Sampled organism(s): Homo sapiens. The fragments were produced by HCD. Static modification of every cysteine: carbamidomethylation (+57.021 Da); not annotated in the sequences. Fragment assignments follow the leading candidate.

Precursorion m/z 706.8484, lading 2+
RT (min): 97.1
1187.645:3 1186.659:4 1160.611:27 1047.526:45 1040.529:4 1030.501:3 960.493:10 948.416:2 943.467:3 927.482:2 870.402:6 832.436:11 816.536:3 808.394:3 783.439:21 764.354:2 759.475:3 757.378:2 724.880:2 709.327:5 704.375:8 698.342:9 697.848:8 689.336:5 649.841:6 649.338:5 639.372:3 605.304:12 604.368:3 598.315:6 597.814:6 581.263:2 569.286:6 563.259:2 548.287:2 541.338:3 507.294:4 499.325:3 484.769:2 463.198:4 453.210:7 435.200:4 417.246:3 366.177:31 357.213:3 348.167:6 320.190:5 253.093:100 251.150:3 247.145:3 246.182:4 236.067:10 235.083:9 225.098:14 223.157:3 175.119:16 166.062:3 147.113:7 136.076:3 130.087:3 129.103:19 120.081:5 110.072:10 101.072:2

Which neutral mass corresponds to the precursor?
1411.682 Da [(m/z − 1.00728) × 2].

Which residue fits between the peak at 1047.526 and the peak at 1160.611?
Delta = 113.085; match: leucine or isoleucine (L/I) (residue mass 113.084).

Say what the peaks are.
175.119 y1+ +R
417.246 y3+ +LE
548.287 y4+ +M
605.304 y5+ +G
704.375 y6+ +V
832.436 y7+ +Q
960.493 y8+ +Q
1047.526 y9+ +S
1160.611 y10+ +L
649.338 y11++ +H
253.093 b2+ +DH
366.177 b3+ +L
453.210 b4+ +S
581.263 b5+ +Q
709.327 b6+ +Q
808.394 b7+ +V
943.467 y8-NH3+
1030.501 y9-NH3+
235.083 b2-H2O+
348.167 b3-H2O+
435.200 b4-H2O+
563.259 b5-H2O+
225.098 a2+
697.848 precursor-H2O++
698.342 precursor-NH3++
223.157 HL-CO internal
251.150 HL internal
101.072 imm Q
110.072 imm H
649.841 y11++ 13C

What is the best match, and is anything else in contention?
1. DHLSQQVGMLER [99%]

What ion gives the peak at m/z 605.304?
The peak at m/z 605.304 is y5+: the last 5 residues (GMLER), charge 1+.

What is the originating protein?
FYVE and coiled-coil domain-containing protein 1 (FYCO1, Q9BQS8), residues 544 to 555.

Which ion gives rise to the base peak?
m/z 253.093 is assigned as b2+, that is, the first 2 residues (DH), charge 1+.